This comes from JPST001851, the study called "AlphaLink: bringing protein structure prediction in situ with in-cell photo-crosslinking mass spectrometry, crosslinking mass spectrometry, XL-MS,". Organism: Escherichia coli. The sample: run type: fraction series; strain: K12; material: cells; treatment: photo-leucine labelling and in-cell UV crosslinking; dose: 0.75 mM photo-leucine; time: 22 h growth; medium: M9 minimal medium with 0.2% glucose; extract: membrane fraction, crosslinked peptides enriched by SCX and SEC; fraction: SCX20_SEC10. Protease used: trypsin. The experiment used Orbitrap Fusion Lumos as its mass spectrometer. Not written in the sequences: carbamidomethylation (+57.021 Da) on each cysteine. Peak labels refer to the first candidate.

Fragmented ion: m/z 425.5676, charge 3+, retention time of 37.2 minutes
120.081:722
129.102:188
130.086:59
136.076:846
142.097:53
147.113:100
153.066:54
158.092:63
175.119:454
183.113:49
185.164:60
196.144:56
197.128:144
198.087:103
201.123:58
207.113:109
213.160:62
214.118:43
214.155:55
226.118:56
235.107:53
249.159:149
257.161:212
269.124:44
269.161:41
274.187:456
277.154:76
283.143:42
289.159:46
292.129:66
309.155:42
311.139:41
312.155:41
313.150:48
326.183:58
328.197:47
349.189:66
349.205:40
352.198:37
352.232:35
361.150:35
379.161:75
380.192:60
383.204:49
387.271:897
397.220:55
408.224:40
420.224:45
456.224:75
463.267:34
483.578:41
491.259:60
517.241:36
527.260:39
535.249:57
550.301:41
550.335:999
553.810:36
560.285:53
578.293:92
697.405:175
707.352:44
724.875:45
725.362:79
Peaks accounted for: y1 +R (175.119) | y2 +V (274.187) | y3 +I (387.271) | y4 +Y (550.335) | y5 +F (697.405) | y5++ (349.205) | b3 +AKG (257.161) | b4 +A (328.197) | b5 +Y (491.259) | b6 +S (578.293) | b7 +F (725.362) | y1-NH3 (158.092) | b2-NH3 (183.113) | b3-H2O++ (120.081) | b6-H2O (560.285) | b7-H2O (707.352) | a5 (463.267) | a6 (550.301) | int IV-CO (185.164) | int AY-CO (207.113) | int IV (213.160) | int AY (235.107) | int YI-CO (249.159) | int YI (277.154) | int FY-CO (283.143) | int GAY (292.129) | int FY (311.139) | int GAYS (379.161) | int KGAY (420.224) | imm Y (136.076)
Leading candidate: AKGAYSFYIVR
Probability correct: 99%
Competing matches: nothing close
Mods: none; Theoretical neutral mass: 1273.6819 Da; Precursor mass error: -0.7 ppm; Share of listed intensity explained: 75%; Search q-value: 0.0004; Species: Escherichia coli; Residues whose order the peaks leave open: A1-G3